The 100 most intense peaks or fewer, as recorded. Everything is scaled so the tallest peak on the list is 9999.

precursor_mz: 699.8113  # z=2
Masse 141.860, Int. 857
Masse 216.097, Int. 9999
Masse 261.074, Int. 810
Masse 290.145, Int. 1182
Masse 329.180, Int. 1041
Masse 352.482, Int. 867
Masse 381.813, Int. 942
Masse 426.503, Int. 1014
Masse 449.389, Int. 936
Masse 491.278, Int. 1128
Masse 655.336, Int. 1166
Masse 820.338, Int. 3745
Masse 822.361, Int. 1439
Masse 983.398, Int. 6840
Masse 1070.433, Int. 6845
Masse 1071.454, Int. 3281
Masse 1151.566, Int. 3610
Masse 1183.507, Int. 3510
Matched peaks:
m/z 290.145: y2
m/z 820.338: y7
m/z 983.398: y8
m/z 1070.433: y9
m/z 1183.507: y10
m/z 216.097: b2
m/z 329.180: b3
Sequence: TNISYSQEADDR
Confidence: good, 90%
PTMs: none
Share of listed intensity explained: 67%
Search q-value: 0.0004
Protein match: Alkyldihydroxyacetonephosphate synthase, peroxisomal (AGPS, O00116)
Protein's organism: Homo sapiens
Neutral mass: 1397.608 Da
Specificity: one end was not made by the enzyme

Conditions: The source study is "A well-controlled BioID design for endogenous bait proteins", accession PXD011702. Origin (species): Homo sapiens. The sample: strain: HCT116; material: cells; treatment: doxorubicin and biotin; dose: doxorubicin 1 µM; biotin 50 µM; time: 24 h; medium: McCoy's 5A with dialyzed FBS; extract: streptavidin enrichment of biotinylated proteins. Proteins were digested with trypsin. Instrument for these spectra: Q Exactive. Processing: isotope clusters collapsed and converted to charge 1; other peaks left as measured.